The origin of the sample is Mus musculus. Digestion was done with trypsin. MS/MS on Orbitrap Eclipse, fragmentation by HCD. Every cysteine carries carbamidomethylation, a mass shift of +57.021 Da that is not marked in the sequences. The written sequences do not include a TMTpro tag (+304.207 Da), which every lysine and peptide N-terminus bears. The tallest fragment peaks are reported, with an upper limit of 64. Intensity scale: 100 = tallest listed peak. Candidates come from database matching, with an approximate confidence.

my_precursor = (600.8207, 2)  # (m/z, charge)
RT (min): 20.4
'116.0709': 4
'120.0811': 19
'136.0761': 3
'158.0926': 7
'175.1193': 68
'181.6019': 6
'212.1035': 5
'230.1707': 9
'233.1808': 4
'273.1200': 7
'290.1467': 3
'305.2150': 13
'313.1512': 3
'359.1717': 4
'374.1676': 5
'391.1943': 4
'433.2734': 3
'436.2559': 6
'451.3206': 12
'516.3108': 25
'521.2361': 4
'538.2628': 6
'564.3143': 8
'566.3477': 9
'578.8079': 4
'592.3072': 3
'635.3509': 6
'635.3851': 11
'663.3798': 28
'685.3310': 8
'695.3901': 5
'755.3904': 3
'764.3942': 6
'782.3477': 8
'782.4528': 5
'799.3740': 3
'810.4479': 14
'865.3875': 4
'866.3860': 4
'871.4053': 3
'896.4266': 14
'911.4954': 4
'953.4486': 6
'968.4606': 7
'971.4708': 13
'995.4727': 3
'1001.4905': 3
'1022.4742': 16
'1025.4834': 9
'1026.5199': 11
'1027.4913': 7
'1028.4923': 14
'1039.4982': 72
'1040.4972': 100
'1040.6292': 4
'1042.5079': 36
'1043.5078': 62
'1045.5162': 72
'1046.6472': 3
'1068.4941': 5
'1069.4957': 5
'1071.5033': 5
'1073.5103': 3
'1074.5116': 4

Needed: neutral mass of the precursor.
1199.627 Da [(m/z − 1.00728) × 2].

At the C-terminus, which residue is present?
R = arginine.

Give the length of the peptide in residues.
Its length is 7 residues.

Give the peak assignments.
175.1193 y1 +R | 290.1467 y2 +D | 391.1943 y3 +T | 538.2628 y4 +F | 685.3310 y5 +F | 799.3740 y6 +N | 516.3108 b2 +PN | 663.3798 b3 +F | 810.4479 b4 +F | 911.4954 b5 +T | 1026.5199 b6 +D | 158.0926 y1-NH3 | 273.1200 y2-NH3 | 374.1676 y3-NH3 | 521.2361 y4-NH3 | 782.3477 y6-NH3 | 635.3851 a3 | 782.4528 a4 | 592.3072 parent-NH3^2+ | 120.0811 immonium F | 305.2150 whole tag

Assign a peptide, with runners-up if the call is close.
  PNFFTDR	very high

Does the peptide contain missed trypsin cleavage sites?
The peptide contains none.